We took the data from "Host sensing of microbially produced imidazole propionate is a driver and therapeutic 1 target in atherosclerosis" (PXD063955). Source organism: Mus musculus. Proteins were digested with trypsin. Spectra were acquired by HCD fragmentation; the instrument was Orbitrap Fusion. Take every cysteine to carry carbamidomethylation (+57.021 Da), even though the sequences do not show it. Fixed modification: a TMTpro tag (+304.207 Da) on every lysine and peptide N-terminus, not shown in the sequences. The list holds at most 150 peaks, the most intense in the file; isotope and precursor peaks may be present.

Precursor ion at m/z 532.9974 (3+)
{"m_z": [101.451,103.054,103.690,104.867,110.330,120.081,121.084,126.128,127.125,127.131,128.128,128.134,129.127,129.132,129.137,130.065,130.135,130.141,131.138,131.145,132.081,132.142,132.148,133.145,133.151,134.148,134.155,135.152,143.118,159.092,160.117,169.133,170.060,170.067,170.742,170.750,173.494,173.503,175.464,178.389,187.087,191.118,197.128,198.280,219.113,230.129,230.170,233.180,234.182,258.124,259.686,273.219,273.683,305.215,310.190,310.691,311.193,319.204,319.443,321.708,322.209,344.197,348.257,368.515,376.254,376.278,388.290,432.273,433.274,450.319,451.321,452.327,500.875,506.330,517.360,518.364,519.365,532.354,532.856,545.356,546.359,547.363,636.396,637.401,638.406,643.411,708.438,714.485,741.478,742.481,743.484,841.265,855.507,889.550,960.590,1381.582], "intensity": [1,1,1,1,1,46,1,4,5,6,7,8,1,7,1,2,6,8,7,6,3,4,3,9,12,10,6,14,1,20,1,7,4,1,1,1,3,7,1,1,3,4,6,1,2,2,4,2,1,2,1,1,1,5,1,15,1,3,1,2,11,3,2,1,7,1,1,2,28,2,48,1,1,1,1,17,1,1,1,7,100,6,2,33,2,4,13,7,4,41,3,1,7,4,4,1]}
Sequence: AGIPVFAWK
Est. probability: 0.99
Runners-up: -
Formula: C66[13C]14H123N13[15N]4O16
Calculated monoisotopic mass: 1595.9685 Da
Mass error: +1.2 ppm
Intensity explained: 87%
Bonds covered: 8 of 8
Order not fixed by the main ion series: none
Peak assignments: immonium F 120.081, immonium F iso1 121.084, tag reporter 126.128, tag reporter 127.125, tag reporter 127.131, tag reporter 128.128, tag reporter 128.134, tag reporter 129.127, tag reporter 129.132, tag reporter 129.137, tag reporter 130.135, tag reporter 130.141, tag reporter 131.138, tag reporter 131.145, tag reporter 132.142, tag reporter 132.148, tag reporter 133.145, tag reporter 133.151, tag reporter 134.148, tag reporter 134.155, tag reporter 135.152, immonium W 159.092, internal-PV-CO 169.133, internal-FA-CO 191.118, internal-PV 197.128, internal-FA 219.113, internal-AW-CO 230.129, internal-AW 258.124, intact tag 305.215, y2-NH3^2 310.691, y2-NH3^2 iso1 311.193, y2^2 319.204, internal-PVF 344.197, a1 348.257, b1 376.254, b2 433.274, y1 451.321, y1 iso1 452.327, a3 518.364, a3 iso1 519.365, b3 546.359, b3 iso1 547.363, y2 637.401, y2 iso1 638.406, b4 643.411, y3 708.438, a5 714.485, b5 742.481, b5 iso1 743.484, y4 855.507, b6 889.550, b7 960.590